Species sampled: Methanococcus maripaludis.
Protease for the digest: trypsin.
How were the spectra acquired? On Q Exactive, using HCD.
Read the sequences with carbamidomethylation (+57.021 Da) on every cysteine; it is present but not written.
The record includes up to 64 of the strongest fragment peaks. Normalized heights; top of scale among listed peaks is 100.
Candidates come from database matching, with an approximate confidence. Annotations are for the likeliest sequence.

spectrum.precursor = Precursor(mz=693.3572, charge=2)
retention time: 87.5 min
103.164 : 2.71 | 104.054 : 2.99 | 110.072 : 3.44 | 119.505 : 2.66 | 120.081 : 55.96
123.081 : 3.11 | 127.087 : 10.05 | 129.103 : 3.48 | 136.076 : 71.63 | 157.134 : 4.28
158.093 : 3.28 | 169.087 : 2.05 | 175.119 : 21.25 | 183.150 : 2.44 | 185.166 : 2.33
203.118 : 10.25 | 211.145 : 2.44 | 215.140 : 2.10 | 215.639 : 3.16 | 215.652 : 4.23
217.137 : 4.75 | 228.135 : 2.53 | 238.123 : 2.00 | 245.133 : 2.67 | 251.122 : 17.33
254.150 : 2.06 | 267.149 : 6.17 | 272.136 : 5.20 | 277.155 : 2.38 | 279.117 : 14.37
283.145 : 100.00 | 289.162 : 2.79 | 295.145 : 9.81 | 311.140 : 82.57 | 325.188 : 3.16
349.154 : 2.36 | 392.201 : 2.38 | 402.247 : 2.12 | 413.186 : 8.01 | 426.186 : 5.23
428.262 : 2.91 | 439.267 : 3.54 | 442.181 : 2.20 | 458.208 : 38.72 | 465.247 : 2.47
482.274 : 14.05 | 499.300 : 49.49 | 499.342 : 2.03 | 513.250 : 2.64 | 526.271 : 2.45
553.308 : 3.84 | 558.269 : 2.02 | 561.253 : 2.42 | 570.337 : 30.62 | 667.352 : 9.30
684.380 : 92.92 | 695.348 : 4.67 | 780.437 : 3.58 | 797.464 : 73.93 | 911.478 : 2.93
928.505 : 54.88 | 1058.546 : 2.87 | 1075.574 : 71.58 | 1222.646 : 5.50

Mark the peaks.
175.12 -> y1 | 289.16 -> y2 | 402.25 -> y3 | 499.30 -> y4 | 570.34 -> y5 | 684.38 -> y6 | 797.46 -> y7 | 928.51 -> y8 | 1075.57 -> y9 | 1222.65 -> y10 | 311.14 -> b2 | 458.21 -> b3 | 158.09 -> y1-NH3 | 272.14 -> y2-NH3 | 482.27 -> y4-NH3 | 553.31 -> y5-NH3 | 277.16 -> y5-NH3 2+ | 667.35 -> y6-NH3 | 780.44 -> y7-NH3 | 911.48 -> y8-NH3 | 1058.55 -> y9-NH3 | 283.15 -> a2 | 183.15 -> int. PL-CO | 211.15 -> int. PL | 217.14 -> int. MI-CO | 228.14 -> int. IN | 245.13 -> int. MI | 251.12 -> int. FM-CO | 267.15 -> int. FF-CO | 279.12 -> int. FM | 295.15 -> int. FF | 325.19 -> int. PLN | 392.20 -> int. FMI | 426.19 -> int. FFM | 104.05 -> immonium M | 120.08 -> immonium F | 136.08 -> immonium Y

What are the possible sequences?
* YFFMINAPLNR: 99%

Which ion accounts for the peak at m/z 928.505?
That peak, m/z 928.505, is y8: the last 8 residues (MINAPLNR), charge 1+.

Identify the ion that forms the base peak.
m/z 283.145 = a2; the first 2 residues (YF), charge 1+, minus CO.

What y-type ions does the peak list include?
y1, y2, y3, y4, y5, y6, y7, y8, y9 and y10.